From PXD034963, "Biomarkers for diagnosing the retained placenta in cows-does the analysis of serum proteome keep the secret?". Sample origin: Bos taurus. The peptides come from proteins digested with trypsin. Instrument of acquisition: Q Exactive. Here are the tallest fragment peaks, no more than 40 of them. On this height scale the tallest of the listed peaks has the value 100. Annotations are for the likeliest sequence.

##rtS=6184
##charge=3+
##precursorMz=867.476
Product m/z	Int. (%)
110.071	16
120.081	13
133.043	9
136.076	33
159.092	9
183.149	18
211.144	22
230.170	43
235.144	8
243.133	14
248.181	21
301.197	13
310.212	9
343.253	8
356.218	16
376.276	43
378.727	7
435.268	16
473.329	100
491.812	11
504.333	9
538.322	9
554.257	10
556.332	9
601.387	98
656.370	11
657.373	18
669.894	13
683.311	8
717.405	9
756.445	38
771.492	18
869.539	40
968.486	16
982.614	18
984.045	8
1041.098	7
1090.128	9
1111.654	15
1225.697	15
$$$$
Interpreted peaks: 376.28 y1; 504.33 y2; 601.39 y3; 301.20 y3++; 771.49 y5; 343.25 b1; 657.37 b4; 756.45 b5; 982.61 b7; 1111.65 b8; 1225.70 b9; 183.15 internal-LP-CO; 211.14 internal-LP; 243.13 internal-LE; 356.22 internal-LLE; 133.04 imm C(cam); 230.17 whole tag
Proposed sequence: [TMT6plex]-LANEVLLENIC[Carbamidomethyl]AMEGLPQK[TMT6plex]
Reliability: 0.99
PTMs: a TMT 6/10/11-plex tag on the N-terminus, carbamidomethylation on C11 and a TMT 6/10/11-plex tag on K19 | Molecular formula: C108[13C]8H196N26[15N]2O34S2 | Calculated mass: 2599.4119 Da | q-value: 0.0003 | Protein: Afamin (AFM, G3MYZ3) | Organism: Bos taurus | Order taken from the database: A2-E4, I10-E14, G15-L16